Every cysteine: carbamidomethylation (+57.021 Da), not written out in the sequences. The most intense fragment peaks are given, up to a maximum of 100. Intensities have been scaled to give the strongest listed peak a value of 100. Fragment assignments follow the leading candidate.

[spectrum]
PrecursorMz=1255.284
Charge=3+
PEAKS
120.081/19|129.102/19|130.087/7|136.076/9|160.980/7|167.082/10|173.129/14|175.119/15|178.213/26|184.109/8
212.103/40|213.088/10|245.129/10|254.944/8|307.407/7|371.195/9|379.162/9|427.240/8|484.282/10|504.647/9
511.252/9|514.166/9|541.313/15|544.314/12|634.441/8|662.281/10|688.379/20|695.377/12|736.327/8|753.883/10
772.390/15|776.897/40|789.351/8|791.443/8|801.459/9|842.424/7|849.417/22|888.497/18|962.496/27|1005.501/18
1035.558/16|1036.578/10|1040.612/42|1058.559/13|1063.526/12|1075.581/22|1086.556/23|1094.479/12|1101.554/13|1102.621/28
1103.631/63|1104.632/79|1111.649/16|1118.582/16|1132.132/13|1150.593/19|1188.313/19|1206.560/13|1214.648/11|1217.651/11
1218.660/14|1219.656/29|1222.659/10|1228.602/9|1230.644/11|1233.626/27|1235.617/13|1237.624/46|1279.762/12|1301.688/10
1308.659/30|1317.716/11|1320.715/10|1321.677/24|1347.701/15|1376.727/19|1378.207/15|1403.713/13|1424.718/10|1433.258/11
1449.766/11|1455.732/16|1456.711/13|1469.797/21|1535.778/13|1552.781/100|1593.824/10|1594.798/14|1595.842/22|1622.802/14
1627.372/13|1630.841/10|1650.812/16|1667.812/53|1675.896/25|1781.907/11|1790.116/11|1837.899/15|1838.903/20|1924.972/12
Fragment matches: 484.282: y4, 541.313: y5, 688.379: y6, 801.459: y7, 888.497: y8, 1035.558: y9, 1150.593: y10, 1237.624: y11, 1308.659: y12, 1455.732: y13, 1552.781: y14, 776.897: y14++, 1667.812: y15, 1837.899: y17, 1005.501: b8, 1118.582: b9, 753.883: b12++, 1228.602: b21++, 129.102: y1-H2O, 130.087: y1-NH3, 1535.778: y14-NH3, 1101.554: b9-NH3, 1214.648: b10-NH3, 120.081: imm(F), 136.076: imm(Y), 1036.578: y9 iso1, 1838.903: y17 iso1
Putative peptide: (+42.01)-INDKN(+0.98)TYLILQM(+15.99)GTDFGIDPFASDFSIFGHISK
Probability: 55%
Could also be: (+42.01)-IN(+0.98)DKNTYLILQM(+15.99)GTDFGIDPFASDFSIFGHISK 40%
Neutral mass: 3762.830 Da

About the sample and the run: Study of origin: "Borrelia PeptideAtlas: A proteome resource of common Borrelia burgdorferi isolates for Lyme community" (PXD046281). The sample originates from Borreliella burgdorferi. Sample details: run type: fraction series; strain: B31-5A4; extract: total proteome, high pH reversed-phase fractionation; fraction: fraction 12.